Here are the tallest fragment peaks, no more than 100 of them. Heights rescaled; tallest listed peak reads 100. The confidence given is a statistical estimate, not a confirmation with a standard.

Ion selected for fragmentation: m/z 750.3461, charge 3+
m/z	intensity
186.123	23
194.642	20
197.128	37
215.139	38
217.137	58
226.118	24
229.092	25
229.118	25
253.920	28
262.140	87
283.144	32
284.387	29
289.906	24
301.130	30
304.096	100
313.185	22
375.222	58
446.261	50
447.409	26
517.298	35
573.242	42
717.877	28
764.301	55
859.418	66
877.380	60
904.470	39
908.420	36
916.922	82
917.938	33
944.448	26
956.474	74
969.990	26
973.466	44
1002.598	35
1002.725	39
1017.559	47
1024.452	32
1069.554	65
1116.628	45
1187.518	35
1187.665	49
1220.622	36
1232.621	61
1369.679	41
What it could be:
- DGMIDGQYHYLFYEAALDK (confidence 99%)
PTMs: none | Elemental formula: C103H145N23O32S | Calculated monoisotopic mass: 2248.0147 Da | Precursor mass error: +0.8 ppm | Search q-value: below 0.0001 | Source protein: Uncharacterized protein (CT1900, Q8KB89) | Protein positions: 239-257 | Protein's organism: Chlorobaculum tepidum | Precursor neutral mass: 2248.016 Da | Residues whose order the peaks leave open: D1-M3, G6-Y8, F12-E14, D18-K19
Annotation: 262.140 is y2, 375.222 is y3, 446.261 is y4, 517.298 is y5, 956.474 is y8, 1069.554 is y9, 1232.621 is y10, 1369.679 is y11, 859.418 is y14^2, 916.922 is y15^2, 973.466 is y16^2, 304.096 is b3, 908.420 is y15-NH3^2, 229.118 is int. ID, 301.130 is int. YH

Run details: This sample is of Chlorobaculum tepidum TLS origin. Proteolytic enzyme: trypsin. Fragmentation | HCD.